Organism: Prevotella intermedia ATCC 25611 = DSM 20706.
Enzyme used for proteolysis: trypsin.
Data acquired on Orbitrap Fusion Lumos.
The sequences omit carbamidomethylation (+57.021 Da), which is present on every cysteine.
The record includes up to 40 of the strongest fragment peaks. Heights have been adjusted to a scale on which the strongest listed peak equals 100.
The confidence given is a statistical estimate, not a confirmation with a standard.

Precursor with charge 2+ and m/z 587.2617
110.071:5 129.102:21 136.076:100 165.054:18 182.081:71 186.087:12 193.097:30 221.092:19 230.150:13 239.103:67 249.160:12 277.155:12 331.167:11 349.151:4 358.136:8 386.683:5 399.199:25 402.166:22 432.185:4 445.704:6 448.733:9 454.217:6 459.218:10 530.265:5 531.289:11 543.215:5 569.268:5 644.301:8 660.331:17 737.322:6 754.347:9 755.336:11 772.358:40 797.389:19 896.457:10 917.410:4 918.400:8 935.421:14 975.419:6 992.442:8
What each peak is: y1 182.081, y2 239.103, y3 402.166, b2 230.150, b4 459.218, b7 644.301, b8 772.358, b8++ 386.683, b9 935.421, b10 992.442, y2-H2O 221.092, b6-H2O 569.268, b8-H2O 754.347, b8-NH3 755.336, b9-H2O 917.410, b9-NH3 918.400, b10-NH3 975.419, internal GQ 186.087, internal GQY 349.151, internal NDGA 358.136, imm Y 136.076
Proposed sequence: TKNDGAGQYGY
ID confidence: 98%
Alternative assignments: none in contention
Modifications: none
Elemental formula: C50H72N14O19
Calculated monoisotopic mass: 1172.5098 Da
Share of listed intensity explained: 66%
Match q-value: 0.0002
Peptide ends: one end was not made by the enzyme